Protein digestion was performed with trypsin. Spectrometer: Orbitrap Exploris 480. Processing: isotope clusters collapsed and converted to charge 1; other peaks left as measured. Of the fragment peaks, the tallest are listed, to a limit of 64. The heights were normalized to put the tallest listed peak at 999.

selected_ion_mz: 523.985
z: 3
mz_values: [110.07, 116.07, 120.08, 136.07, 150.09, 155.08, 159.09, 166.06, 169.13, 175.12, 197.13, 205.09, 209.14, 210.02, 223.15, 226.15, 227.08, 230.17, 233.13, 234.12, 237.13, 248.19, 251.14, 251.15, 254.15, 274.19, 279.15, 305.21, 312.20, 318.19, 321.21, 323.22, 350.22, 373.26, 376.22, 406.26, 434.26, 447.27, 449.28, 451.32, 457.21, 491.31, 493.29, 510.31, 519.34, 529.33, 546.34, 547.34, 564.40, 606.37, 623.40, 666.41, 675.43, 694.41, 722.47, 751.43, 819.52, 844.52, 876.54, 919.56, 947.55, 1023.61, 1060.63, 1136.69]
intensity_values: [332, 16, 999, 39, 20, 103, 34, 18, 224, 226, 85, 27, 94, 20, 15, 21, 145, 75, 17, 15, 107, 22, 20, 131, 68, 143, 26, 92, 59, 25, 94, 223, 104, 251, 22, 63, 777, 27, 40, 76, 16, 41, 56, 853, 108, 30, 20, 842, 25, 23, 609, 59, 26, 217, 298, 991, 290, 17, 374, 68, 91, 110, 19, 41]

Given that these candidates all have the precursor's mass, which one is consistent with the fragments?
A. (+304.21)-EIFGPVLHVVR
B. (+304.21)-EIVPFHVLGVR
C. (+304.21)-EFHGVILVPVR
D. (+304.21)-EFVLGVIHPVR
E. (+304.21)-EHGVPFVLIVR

A ((+304.21)-EIFGPVLHVVR).

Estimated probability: 0.99
Peak annotations: 120.08 [Imm-F] | 751.43 [b4] | 510.31 [y4] | 547.34 [b2] | 434.26 [b1] | 623.40 [y5] | 876.54 [y8] | 110.07 [Imm-H] | 722.47 [y6] | 819.52 [y7] | 373.26 [y3] | 175.12 [y1] | 169.13 [internal PV-CO] | 694.41 [b3] | 274.19 [y2] | 251.15 [internal LH] | 1023.61 [y9] | 519.34 [a2] | 237.13 [internal HV] | 350.22 [internal VLH] | 155.08 [internal GP] | 209.14 [internal HV-CO] | 305.21 [intact tag] | 947.55 [b6] | 197.13 [internal PV] | 254.15 [internal GPV] | 919.56 [a6] | 406.26 [a1] | 666.41 [a3] | 312.20 [y5(2+)] | 493.29 [y4-NH3] | 1136.69 [y10] | 449.28 [internal VLHV] | 529.33 [b2-H2O] | 447.27 [internal PVLH] | 205.09 [internal FG] | 606.37 [y5-NH3] | 546.34 [internal PVLHV] | 1060.63 [b7] | 223.15 [internal LH-CO]